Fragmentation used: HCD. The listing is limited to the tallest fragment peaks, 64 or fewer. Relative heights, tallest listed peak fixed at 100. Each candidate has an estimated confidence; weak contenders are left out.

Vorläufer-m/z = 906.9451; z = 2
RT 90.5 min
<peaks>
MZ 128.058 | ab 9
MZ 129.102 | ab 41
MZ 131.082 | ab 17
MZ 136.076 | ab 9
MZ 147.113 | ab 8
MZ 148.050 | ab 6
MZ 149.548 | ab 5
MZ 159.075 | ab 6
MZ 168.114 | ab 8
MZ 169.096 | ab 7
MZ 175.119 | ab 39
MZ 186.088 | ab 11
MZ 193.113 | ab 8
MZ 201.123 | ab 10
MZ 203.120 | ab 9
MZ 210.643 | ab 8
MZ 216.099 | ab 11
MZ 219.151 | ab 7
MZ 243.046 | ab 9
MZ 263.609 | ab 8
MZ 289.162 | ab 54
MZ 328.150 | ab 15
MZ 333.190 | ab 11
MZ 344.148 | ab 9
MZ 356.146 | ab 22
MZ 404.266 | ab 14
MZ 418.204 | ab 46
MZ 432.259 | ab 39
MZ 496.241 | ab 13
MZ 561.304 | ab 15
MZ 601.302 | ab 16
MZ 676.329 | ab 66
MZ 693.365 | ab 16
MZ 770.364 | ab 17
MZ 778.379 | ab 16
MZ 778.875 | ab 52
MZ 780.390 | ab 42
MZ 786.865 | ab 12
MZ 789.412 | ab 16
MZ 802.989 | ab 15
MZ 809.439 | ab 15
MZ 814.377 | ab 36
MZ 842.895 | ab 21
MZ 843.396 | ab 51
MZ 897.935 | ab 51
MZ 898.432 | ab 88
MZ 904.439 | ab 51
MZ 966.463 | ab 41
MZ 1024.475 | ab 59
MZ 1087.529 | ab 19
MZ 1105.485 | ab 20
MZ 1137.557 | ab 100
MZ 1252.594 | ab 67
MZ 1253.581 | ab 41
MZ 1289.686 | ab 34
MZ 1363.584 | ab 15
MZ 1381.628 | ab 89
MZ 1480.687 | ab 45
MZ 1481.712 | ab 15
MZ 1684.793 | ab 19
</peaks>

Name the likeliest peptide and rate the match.
KGFVEDLDESFKENR
Confidence in the match: 0.99

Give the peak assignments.
168.114: b_2-H2O; 169.096: b_2-NH3; 175.119: y_1; 289.162: y_2; 333.190: b_3; 344.148: int VED; 404.266: a_4; 418.204: y_3; 432.259: b_4; 561.304: b_5; 676.329: b_6; 693.365: y_5; 780.390: y_6; 789.412: b_7; 814.377: y_13 2+; 842.895: y_14 2+; 897.935: prec-H2O 2+; 898.432: prec-NH3 2+; 904.439: b_8; 1024.475: y_8; 1137.557: y_9; 1252.594: y_10; 1381.628: y_11; 1480.687: y_12; 1684.793: y_14

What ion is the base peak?
m/z: 1137.557 | Ion: y_9 | Description: the last 9 residues (LDESFKENR), charge 1+

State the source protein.
Protein disulfide-isomerase TMX3 (TMX3, Q96JJ7), residues 25 to 39.